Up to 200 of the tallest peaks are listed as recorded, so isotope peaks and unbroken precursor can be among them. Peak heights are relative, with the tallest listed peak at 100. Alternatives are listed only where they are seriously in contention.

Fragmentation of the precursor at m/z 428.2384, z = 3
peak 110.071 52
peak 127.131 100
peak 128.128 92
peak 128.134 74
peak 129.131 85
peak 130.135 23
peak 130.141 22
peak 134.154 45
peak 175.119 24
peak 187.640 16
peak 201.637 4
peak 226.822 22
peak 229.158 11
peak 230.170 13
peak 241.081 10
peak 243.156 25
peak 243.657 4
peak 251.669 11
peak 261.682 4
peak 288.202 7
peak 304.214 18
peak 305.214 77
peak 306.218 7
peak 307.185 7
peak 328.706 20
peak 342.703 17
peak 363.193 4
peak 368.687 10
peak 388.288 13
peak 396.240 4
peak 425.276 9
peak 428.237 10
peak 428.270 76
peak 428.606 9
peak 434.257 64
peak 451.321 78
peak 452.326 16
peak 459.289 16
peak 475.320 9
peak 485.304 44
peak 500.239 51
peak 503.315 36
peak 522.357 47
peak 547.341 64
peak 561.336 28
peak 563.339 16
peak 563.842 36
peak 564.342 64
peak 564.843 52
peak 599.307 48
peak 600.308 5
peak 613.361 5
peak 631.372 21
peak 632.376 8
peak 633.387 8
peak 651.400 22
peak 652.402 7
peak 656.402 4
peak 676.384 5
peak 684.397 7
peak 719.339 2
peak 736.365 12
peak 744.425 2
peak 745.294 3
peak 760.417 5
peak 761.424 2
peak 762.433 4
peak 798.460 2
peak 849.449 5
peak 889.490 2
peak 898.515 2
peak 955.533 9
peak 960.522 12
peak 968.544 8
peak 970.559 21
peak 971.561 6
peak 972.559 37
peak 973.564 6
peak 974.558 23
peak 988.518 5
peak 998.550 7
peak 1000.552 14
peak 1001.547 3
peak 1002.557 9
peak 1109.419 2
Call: [TMTpro]-ELHVGHMR 98%
Formula: C49[13C]7H92N16[15N]2O14S; Precursor mass error: -0.2 ppm; Matched intensity: 48%; Source protein: Arginine--tRNA ligase (argS, Q6MLI2); Protein positions: 132-139; Organism: Bdellovibrio bacteriovorus; Order taken from the database: G5-M7
Peak assignments:
tag reporter: 127.131
tag reporter: 128.128
tag reporter: 129.131
tag ion: 305.214
tag reporter: 128.134
b_2+: 547.341
b_1+: 434.257
imm. H: 110.071
y_4+: 500.239
y_5+: 599.307
tag reporter: 134.154
y_1+: 175.119
tag reporter: 130.135
tag reporter: 130.141
b_3++: 342.703
y_6+: 736.365
precursor+++: 428.237
y_6++: 368.687
tag ion 13C: 306.218
b_3+: 684.397
y_7+: 849.449
y_5+ 13C: 600.308
a_3+: 656.402
y_6-NH3+: 719.339

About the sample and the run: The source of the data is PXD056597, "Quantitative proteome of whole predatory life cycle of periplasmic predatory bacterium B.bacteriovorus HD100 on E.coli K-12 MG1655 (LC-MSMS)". The sample analysed here came from Bdellovibrio bacteriovorus HD100. Protein cleavage by trypsin. Mass spectrometer used: Orbitrap Fusion Lumos.